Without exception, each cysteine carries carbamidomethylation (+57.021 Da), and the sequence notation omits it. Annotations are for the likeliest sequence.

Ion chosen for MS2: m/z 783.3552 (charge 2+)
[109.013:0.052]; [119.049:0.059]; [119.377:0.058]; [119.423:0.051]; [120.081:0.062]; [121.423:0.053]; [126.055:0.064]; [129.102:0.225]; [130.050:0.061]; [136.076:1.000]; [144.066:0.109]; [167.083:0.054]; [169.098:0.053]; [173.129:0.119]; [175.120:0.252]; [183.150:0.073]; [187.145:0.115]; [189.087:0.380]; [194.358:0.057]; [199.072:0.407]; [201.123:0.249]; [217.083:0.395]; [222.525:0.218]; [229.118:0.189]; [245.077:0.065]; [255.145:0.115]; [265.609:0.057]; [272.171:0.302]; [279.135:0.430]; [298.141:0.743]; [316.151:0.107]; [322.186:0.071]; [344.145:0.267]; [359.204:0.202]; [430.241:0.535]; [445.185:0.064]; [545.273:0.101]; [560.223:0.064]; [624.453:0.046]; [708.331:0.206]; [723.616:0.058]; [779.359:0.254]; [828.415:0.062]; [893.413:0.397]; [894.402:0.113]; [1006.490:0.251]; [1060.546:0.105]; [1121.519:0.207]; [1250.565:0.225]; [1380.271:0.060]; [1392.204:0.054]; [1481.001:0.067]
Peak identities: {"175.120": "y1", "272.171": "y2", "359.204": "y3", "430.241": "y4", "545.273": "y5", "708.331": "y6", "779.359": "y7", "893.413": "y8", "1006.490": "y9", "1121.519": "y10", "1250.565": "y11", "217.083": "b2", "316.151": "b3", "445.185": "b4", "560.223": "b5", "255.145": "y2-NH3", "199.072": "b2-H2O", "298.141": "b3-H2O", "189.087": "a2", "173.129": "int(TV-CO)", "201.123": "int(TV)", "229.118": "int(VE)", "245.077": "int(ED)", "344.145": "int(VED)", "136.076": "Y immonium"}
Assignment: DTVEDINAYDASPR
P(correct): 99%
Molecular formula: C65H100N18O27; Observed mass: 1564.696 Da; Residues the ladder does not order: D1-T2

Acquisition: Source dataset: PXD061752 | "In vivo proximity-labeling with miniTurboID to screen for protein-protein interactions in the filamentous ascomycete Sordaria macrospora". The biological source of the sample is Sordaria macrospora. Sample details: material: mycelium, biotin affinity-enriched proteins; medium: Biomalt maize medium. Proteins were proteolysed with trypsin. Which instrument? Q Exactive HF. Where isotope peaks gave a fragment's charge, it was converted to its singly charged m/z.